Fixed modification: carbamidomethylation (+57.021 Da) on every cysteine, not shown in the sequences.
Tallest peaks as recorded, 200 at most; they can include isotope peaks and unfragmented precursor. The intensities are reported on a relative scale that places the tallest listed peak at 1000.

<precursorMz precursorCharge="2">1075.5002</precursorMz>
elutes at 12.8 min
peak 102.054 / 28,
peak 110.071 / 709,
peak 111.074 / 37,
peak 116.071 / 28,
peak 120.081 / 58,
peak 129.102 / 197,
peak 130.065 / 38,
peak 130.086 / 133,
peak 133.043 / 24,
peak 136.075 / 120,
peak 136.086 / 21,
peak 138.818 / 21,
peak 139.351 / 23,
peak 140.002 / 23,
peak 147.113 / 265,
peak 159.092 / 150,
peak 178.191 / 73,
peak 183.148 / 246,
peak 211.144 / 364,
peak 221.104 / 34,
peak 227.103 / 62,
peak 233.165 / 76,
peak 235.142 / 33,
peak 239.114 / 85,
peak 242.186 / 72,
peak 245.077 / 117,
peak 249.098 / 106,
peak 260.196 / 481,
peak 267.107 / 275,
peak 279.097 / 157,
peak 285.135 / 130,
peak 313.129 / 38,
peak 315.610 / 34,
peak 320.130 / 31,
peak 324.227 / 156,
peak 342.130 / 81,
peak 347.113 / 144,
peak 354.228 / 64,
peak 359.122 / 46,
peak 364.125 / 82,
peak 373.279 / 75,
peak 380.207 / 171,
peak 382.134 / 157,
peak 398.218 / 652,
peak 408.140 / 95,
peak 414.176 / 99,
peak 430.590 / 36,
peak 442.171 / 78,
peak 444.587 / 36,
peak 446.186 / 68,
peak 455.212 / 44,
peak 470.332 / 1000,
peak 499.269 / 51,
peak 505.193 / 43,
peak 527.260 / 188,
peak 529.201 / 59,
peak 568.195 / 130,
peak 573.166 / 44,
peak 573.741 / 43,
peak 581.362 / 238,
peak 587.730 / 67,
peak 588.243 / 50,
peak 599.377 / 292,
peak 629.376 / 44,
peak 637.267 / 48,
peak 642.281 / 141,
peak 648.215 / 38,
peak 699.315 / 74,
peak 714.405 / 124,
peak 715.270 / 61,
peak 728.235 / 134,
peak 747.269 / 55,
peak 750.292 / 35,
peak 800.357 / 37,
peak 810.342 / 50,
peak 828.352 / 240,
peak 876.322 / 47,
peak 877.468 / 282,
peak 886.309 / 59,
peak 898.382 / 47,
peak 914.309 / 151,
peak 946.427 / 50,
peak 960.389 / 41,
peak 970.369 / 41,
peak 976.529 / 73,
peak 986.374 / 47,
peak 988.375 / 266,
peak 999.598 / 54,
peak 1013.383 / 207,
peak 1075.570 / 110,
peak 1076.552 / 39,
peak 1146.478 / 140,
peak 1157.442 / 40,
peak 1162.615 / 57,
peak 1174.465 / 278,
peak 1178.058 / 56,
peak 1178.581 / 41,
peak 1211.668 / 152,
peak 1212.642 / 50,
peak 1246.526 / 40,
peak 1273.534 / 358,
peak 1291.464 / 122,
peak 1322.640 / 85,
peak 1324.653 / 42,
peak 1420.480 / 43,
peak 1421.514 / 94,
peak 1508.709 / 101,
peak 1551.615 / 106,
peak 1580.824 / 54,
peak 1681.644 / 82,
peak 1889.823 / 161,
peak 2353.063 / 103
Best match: LFHEDGECWVYDEPLLK [very high, 99%]
Mods: only the fixed ones
Molecular formula: C99H140N22O30S
Mass error: +1.5 ppm
Explained intensity: 75%
Neutral mass: 2148.986 Da
Fragment assignments: 102.054 [Imm-E]; 110.071 [Imm-H]; 111.074 [Imm-H iso1]; 120.081 [Imm-F]; 129.102 [y(1)-H2O]; 130.086 [y(1)-NH3]; 133.043 [Imm-C(cam)]; 136.075 [Imm-Y]; 147.113 [y(1)]; 159.092 [Imm-W]; 183.148 [internal-PL-CO]; 211.144 [internal-PL]; 227.103 [internal-EP]; 233.165 [a(2)]; 239.114 [internal-HE-CO]; 242.186 [y(2)-H2O]; 245.077 [internal-ED]; 249.098 [internal-HE-H2O]; 260.196 [y(2)]; 267.107 [internal-HE]; 279.097 [internal-YD]; 285.135 [internal-FH]; 324.227 [internal-PLL]; 342.130 [internal-DEP]; 364.125 [internal-HED-H2O]; 373.279 [y(3)]; 380.207 [b(3)-H2O]; 382.134 [internal-HED]; 398.218 [b(3)]; 408.140 [internal-YDE]; 414.176 [internal-FHE]; 446.186 [internal-CWV]; 455.212 [internal-DEPL]; 470.332 [y(4)]; 505.193 [internal-YDEP]; 527.260 [b(4)]; 529.201 [internal-FHED]; 581.362 [y(5)-H2O]; 587.730 [b(9)++]; 599.377 [y(5)]; 637.267 [b(10)++]; 642.281 [b(5)]; 699.315 [b(6)]; 714.405 [y(6)]; 800.357 [a(7)]; 810.342 [b(7)-H2O]; 828.352 [b(7)]; 877.468 [y(7)]; 960.389 [a(8)]; 970.369 [b(8)-H2O]; 976.529 [y(8)]; 988.375 [b(8)]; 1162.615 [y(9)]; 1174.465 [b(9)]; 1273.534 [b(10)]; 1322.640 [y(10)]; 1508.709 [y(12)]; 1551.615 [b(12)]; 1889.823 [y(15)]

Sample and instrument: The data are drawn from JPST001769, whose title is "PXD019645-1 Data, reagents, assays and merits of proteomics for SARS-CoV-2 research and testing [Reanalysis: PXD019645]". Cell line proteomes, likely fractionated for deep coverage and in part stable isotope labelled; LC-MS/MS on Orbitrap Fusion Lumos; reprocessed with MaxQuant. The proteins had been digested by trypsin. What were the spectra measured on? Orbitrap Fusion Lumos.